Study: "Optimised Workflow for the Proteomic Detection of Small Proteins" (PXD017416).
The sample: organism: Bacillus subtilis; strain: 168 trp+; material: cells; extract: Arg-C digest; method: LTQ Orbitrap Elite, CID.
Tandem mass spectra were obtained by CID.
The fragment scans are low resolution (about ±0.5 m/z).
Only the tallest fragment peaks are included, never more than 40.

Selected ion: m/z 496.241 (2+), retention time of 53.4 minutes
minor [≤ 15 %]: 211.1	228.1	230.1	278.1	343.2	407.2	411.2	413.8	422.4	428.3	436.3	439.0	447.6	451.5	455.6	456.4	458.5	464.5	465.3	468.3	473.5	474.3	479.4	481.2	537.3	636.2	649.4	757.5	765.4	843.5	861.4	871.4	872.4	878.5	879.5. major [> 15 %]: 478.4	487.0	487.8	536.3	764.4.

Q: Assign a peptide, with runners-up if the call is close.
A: LNDIEEMK
Probability correct: 99%

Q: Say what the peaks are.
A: 211.1 -> b2-NH3; 228.1 -> b2; 278.1 -> y2; 343.2 -> b3; 407.2 -> y3; 428.3 -> a4; 456.4 -> b4; 487.0 -> prec-H2O(2+); 536.3 -> y4; 537.3 -> y4+i; 649.4 -> y5; 764.4 -> y6; 765.4 -> y6+i; 861.4 -> y7-NH3; 878.5 -> y7; 879.5 -> y7+i

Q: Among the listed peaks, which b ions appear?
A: b2, b3 and b4.